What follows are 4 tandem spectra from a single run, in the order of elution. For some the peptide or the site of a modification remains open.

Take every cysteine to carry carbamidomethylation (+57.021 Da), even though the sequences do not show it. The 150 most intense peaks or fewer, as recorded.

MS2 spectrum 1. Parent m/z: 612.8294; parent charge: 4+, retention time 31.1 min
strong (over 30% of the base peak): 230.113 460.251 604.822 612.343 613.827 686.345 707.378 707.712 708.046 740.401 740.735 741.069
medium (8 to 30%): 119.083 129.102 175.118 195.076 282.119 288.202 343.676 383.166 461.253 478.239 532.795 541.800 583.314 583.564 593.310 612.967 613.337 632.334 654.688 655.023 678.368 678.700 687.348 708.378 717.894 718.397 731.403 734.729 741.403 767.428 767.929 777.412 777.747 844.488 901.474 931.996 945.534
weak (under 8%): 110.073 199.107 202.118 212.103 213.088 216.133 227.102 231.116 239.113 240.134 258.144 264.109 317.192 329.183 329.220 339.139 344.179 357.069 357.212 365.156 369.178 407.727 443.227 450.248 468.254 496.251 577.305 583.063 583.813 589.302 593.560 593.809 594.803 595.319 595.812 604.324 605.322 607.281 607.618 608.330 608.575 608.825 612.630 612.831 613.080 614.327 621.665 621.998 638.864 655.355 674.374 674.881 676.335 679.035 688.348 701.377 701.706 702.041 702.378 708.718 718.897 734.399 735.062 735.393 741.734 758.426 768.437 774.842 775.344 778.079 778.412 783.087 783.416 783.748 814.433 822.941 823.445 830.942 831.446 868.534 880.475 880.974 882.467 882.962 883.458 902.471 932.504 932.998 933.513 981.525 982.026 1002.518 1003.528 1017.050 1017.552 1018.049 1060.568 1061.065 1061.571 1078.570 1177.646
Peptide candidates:
- TQVSAVVQRKYWTSKPEPSTR - 99%
What each peak is: 175.118 (y1); 199.107 (internal PE-CO); 202.118 (a2); 212.103 (b2-H2O); 213.088 (b2-NH3); 216.133 (internal SK); 227.102 (internal PE); 230.113 (b2); 231.116 (b2+i); 240.134 (internal VSA-H2O); 258.144 (internal VSA); 329.183 (b3); 343.676 (y6²⁺); 344.179 (y6²⁺+i); 357.212 (internal VSAV); 407.727 (y7²⁺); 443.227 (y4-NH3); 460.251 (y4); 461.253 (y4+i); 594.803 (y10²⁺); 608.330 (p-H2O⁴⁺); 608.575 (p-NH3⁴⁺); 608.825 (p-NH3⁴⁺+i); 612.831 (p⁴⁺); 613.080 (p⁴⁺+i); 621.665 (y15³⁺); 621.998 (y15³⁺+i); 654.688 (y16³⁺); 655.023 (y16³⁺+i); 655.355 (y16³⁺+2i); 676.335 (y11²⁺); 678.368 (y17³⁺); 678.700 (y17³⁺+i); 679.035 (y17³⁺+2i); 686.345 (y6); 687.348 (y6+i); 688.348 (y6+2i); 707.378 (y18³⁺); 707.712 (y18³⁺+i); 708.046 (y18³⁺+2i); 708.378 (y18³⁺+3i); 740.401 (y19³⁺); 740.735 (y19³⁺+i); 741.069 (y19³⁺+2i); 741.403 (y19³⁺+3i); 783.087 (y20³⁺); 783.416 (y20³⁺+i); 783.748 (y20³⁺+2i); 814.433 (y7); 882.467 (y14²⁺); 882.962 (y14²⁺+i); 883.458 (y14²⁺+2i); 901.474 (y8); 902.471 (y8+i); 931.996 (y15²⁺); 932.504 (y15²⁺+i); 932.998 (y15²⁺+2i); 981.525 (y16²⁺); 982.026 (y16²⁺+i); 1002.518 (y9); 1003.528 (y9+i); 1017.050 (y17²⁺); 1017.552 (y17²⁺+i); 1018.049 (y17²⁺+2i); 1060.568 (y18²⁺); 1061.065 (y18²⁺+i); 1061.571 (y18²⁺+2i)

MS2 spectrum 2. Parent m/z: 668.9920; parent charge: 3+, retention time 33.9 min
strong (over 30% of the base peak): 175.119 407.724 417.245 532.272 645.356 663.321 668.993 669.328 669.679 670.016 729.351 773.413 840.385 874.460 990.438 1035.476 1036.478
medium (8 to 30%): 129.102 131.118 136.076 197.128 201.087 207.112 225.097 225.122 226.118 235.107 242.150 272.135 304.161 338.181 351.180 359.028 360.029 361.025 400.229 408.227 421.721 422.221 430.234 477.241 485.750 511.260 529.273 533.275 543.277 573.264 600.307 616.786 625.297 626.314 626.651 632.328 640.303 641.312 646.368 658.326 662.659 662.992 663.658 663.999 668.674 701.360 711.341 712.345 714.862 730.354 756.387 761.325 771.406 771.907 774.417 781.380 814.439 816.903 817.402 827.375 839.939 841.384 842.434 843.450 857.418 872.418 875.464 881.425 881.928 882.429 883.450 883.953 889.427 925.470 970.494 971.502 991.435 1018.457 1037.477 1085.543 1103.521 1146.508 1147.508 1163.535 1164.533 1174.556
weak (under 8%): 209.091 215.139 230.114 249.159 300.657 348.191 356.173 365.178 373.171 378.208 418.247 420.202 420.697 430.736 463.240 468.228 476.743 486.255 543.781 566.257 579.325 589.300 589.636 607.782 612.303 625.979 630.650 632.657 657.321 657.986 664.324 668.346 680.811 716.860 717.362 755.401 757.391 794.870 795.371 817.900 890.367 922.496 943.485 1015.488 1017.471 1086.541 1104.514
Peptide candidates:
- RDKEAELQ(+0.98)CTQLDLER - 60%
- RDKEAELQCTQ(+0.98)LDLER - 35%
These differ only in where the modification sits.
What each peak is for the first candidate: 175.119 (y1); 201.087 (internal EA); 230.114 (internal TQ); 242.150 (internal QL); 272.135 (b2); 300.657 (b5²⁺); 304.161 (y2); 356.173 (b6-H2O²⁺); 365.178 (b6²⁺); 373.171 (internal DKE); 378.208 (y6-H2O²⁺); 400.229 (b3); 417.245 (y3); 418.247 (y3+i); 421.721 (b7²⁺); 422.221 (b7²⁺+i); 477.241 (b8-H2O²⁺); 511.260 (b4-H2O); 529.273 (b4); 532.272 (y4); 533.275 (y4+i); 566.257 (b9²⁺); 573.264 (y9-H2O²⁺); 600.307 (b5); 607.782 (b10-H2O²⁺); 616.786 (b10²⁺); 645.356 (y5); 663.321 (p-NH3³⁺); 663.658 (p-NH3³⁺+i); 668.993 (p³⁺); 669.328 (p³⁺+i); 680.811 (b11²⁺); 701.360 (a6); 711.341 (b6-H2O); 729.351 (b6); 730.354 (b6+i); 755.401 (y6-H2O); 756.387 (y6-NH3); 757.391 (y6-NH3+i); 773.413 (y6); 774.417 (y6+i); 794.870 (b13²⁺); 795.371 (b13²⁺+i); 814.439 (a7); 842.434 (b7); 874.460 (y7); 875.464 (y7+i); 1017.471 (y8-NH3); 1146.508 (y9-NH3); 1147.508 (y9-NH3+i); 1163.535 (y9); 1164.533 (y9+i)

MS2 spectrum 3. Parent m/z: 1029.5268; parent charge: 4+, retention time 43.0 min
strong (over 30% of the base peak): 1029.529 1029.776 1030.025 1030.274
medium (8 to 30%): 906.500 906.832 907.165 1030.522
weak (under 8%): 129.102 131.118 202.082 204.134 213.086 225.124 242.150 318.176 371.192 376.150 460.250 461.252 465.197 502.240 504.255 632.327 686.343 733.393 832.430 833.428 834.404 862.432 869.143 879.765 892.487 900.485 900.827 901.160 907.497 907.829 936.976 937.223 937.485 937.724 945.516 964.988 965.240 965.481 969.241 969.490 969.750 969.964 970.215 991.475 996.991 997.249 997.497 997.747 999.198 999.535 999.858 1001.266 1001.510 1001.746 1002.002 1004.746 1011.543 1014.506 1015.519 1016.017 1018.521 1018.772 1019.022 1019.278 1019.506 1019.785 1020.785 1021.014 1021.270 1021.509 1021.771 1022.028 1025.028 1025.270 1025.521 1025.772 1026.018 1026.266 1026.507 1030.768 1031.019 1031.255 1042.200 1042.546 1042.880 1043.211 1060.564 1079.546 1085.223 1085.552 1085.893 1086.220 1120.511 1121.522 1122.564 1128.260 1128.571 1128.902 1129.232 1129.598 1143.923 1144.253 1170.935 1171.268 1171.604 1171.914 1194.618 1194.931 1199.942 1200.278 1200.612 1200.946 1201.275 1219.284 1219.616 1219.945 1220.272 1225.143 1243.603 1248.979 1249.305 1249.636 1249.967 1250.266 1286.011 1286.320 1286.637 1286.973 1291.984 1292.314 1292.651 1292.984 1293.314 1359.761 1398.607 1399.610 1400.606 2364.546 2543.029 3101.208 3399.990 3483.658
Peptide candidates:
- LQEFSKEEEYDIRTQVSAVVQRKYWTSKPEPSTR - 90%
What each peak is: 225.124 (b2-NH3); 242.150 (b2); 371.192 (b3); 460.250 (y4); 461.252 (y4+i); 686.343 (y6); 733.393 (b6); 834.404 (b13²⁺); 862.432 (b7); 906.500 (y23³⁺); 906.832 (y23³⁺+i); 907.165 (y23³⁺+2i); 907.497 (y23³⁺+3i); 936.976 (y31⁴⁺); 937.223 (y31⁴⁺+i); 969.241 (y32⁴⁺); 969.490 (y32⁴⁺+i); 991.475 (b8); 999.198 (y25³⁺); 999.535 (y25³⁺+i); 1025.028 (p-H2O⁴⁺); 1025.270 (p-NH3⁴⁺); 1025.521 (p-NH3⁴⁺+i); 1025.772 (p-NH3⁴⁺+2i); 1026.018 (p-NH3⁴⁺+3i); 1029.529 (p⁴⁺); 1029.776 (p⁴⁺+i); 1030.025 (p⁴⁺+2i); 1030.274 (p⁴⁺+3i); 1042.200 (y26³⁺); 1060.564 (y18²⁺); 1085.223 (y27³⁺); 1085.552 (y27³⁺+i); 1085.893 (y27³⁺+2i); 1086.220 (y27³⁺+3i); 1120.511 (b9); 1121.522 (b9+i); 1143.923 (b28³⁺); 1144.253 (b28³⁺+i); 1170.935 (y29³⁺); 1171.268 (y29³⁺+i); 1171.604 (y29³⁺+2i); 1199.942 (y30³⁺); 1200.278 (y30³⁺+i); 1200.612 (y30³⁺+2i); 1200.946 (y30³⁺+3i); 1219.284 (b30³⁺); 1219.616 (b30³⁺+i); 1219.945 (b30³⁺+2i); 1220.272 (b30³⁺+3i); 1248.979 (y31³⁺); 1249.305 (y31³⁺+i); 1249.636 (y31³⁺+2i); 1249.967 (y31³⁺+3i); 1291.984 (y32³⁺); 1292.314 (y32³⁺+i); 1292.651 (y32³⁺+2i); 1292.984 (y32³⁺+3i); 1398.607 (b11); 1399.610 (b11+i); 1400.606 (b11+2i)

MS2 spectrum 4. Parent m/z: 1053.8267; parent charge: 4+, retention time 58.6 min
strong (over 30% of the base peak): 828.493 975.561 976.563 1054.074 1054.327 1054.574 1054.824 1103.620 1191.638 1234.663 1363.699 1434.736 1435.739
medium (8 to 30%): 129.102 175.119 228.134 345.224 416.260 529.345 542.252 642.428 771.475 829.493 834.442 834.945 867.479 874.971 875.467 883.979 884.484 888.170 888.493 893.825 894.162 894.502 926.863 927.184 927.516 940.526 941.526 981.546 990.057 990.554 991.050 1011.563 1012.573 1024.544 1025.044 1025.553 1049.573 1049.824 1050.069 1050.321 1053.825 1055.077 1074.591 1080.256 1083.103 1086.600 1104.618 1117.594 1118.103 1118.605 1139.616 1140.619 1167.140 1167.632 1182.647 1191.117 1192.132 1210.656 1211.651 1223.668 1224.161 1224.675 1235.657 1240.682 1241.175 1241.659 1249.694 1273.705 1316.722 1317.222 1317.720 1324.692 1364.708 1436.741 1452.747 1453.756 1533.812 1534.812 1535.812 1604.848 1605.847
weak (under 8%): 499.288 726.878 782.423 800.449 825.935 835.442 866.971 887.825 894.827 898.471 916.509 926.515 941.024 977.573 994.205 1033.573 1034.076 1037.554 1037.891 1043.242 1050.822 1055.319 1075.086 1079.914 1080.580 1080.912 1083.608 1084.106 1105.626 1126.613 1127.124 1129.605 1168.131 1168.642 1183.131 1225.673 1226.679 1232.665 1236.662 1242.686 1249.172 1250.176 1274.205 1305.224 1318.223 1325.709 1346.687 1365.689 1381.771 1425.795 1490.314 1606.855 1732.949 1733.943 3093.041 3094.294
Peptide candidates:
- LNENAISRLQANQKSVLVSVSEVKAVAEMQFGELLAAVR - 99%
What each peak is: 175.119 (y1); 228.134 (b2); 345.224 (y3); 416.260 (y4); 529.345 (y5); 542.252 (b5); 642.428 (y6); 726.878 (b13²⁺); 771.475 (y7); 782.423 (b14-NH3²⁺); 825.935 (b15-NH3²⁺); 828.493 (y8); 829.493 (y8+i); 834.442 (b15²⁺); 834.945 (b15²⁺+i); 835.442 (b15²⁺+2i); 866.971 (y16²⁺); 867.479 (y16²⁺+i); 874.971 (b16-H2O²⁺); 875.467 (b16-H2O²⁺+i); 883.979 (b16²⁺); 884.484 (b16²⁺+i); 893.825 (b25³⁺); 894.162 (b25³⁺+i); 894.502 (b25³⁺+2i); 898.471 (b8); 916.509 (y17²⁺); 926.863 (b26³⁺); 940.526 (b17²⁺); 941.024 (b17²⁺+i); 941.526 (b17²⁺+2i); 975.561 (y9); 976.563 (y9+i); 977.573 (y9+2i); 981.546 (b18-NH3²⁺); 990.057 (b18²⁺); 990.554 (b18²⁺+i); 991.050 (b18²⁺+2i); 1011.563 (b9); 1012.573 (b9+i); 1024.544 (y19²⁺); 1025.044 (y19²⁺+i); 1025.553 (y38⁴⁺); 1033.573 (b19²⁺); 1034.076 (b19²⁺+i); 1049.573 (p-NH3⁴⁺); 1049.824 (p-NH3⁴⁺+i); 1050.069 (p-NH3⁴⁺+2i); 1050.321 (p-NH3⁴⁺+3i); 1053.825 (p⁴⁺); 1054.074 (p⁴⁺+i); 1054.327 (p⁴⁺+2i); 1054.574 (p⁴⁺+3i); 1074.591 (b20-NH3²⁺); 1075.086 (b20-NH3²⁺+i); 1079.914 (b30³⁺); 1080.256 (b30³⁺+i); 1083.103 (b20²⁺); 1083.608 (b20²⁺+i); 1084.106 (b20²⁺+2i); 1086.600 (y10-NH3); 1103.620 (y10); 1104.618 (y10+i); 1105.626 (y10+2i); 1117.594 (y21²⁺); 1118.103 (y21²⁺+i); 1118.605 (y21²⁺+2i); 1126.613 (b21²⁺); 1127.124 (b21²⁺+i); 1139.616 (b10); 1140.619 (b10+i); 1167.140 (y22²⁺); 1167.632 (y22²⁺+i); 1168.131 (y22²⁺+2i); 1168.642 (y22²⁺+3i); 1210.656 (b11); 1211.651 (b11+i); 1223.668 (y23²⁺); 1224.161 (y23²⁺+i); 1234.663 (y11); 1235.657 (y11+i); 1236.662 (y11+2i); 1240.682 (b23²⁺); 1241.175 (b23²⁺+i); 1316.722 (y25²⁺); 1317.222 (y25²⁺+i); 1317.720 (y25²⁺+2i); 1318.223 (y25²⁺+3i); 1324.692 (b12); 1346.687 (y12-NH3); 1363.699 (y12); 1364.708 (y12+i); 1434.736 (y13); 1435.739 (y13+i); 1436.741 (y13+2i); 1452.747 (b13); 1453.756 (b13+i); 1533.812 (y14); 1534.812 (y14+i); 1535.812 (y14+2i); 1604.848 (y15); 1605.847 (y15+i); 1606.855 (y15+2i); 1732.949 (y16); 1733.943 (y16+i)

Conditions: The material is from Homo sapiens. Digestion enzyme: trypsin. Fragmented by HCD.